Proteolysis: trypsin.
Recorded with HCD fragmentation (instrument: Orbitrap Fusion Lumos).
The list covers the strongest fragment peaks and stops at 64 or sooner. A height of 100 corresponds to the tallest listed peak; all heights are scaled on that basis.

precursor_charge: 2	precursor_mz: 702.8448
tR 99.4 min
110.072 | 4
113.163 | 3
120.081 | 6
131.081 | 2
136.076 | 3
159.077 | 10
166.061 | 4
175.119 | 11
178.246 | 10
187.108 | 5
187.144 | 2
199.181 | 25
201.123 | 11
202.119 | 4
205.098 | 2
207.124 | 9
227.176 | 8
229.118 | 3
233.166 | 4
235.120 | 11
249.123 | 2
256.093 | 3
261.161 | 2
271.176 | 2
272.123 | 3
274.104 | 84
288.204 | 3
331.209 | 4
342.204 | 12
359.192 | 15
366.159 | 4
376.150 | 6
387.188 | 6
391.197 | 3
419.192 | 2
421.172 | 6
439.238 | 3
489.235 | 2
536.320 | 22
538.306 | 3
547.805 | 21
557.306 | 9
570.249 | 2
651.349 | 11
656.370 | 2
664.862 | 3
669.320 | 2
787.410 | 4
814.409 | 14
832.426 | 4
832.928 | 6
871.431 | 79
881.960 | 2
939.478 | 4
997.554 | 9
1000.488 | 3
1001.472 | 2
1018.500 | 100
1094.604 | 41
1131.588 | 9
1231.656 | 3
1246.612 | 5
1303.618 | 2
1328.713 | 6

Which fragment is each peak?
175.119 is y1, 288.204 is y2, 536.320 is y4, 651.349 is y5, 814.409 is y6, 871.431 is y7, 1018.500 is y8, 1131.588 is y9, 1246.612 is y10, 159.077 is b2, 274.104 is b3, 387.188 is b4, 271.176 is y2-NH3, 1000.488 is y8-H2O, 1001.472 is y8-NH3, 256.093 is b3-H2O, 131.081 is a2, 359.192 is a4, 201.123 is DI-CO internal, 205.098 is FG internal, 229.118 is DI internal, 233.166 is IF-CO internal, 249.123 is TF internal, 261.161 is IF internal, 120.081 is Imm-F, 136.076 is Imm-Y

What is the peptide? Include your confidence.
TGDIFGYDTFLR (confidence 99%)
Probable second peptide in the scan: LLDVGFMPHPPIMVPEVGR, charge 3, m/z 702.04; its peaks: 227.176 is b2, 331.209 is y3, 342.204 is b3, 557.306 is y5, 656.370 is y6, 787.410 is y7, 997.554 is y9, 1094.604 is y10, 1231.656 is y11, 1328.713 is y12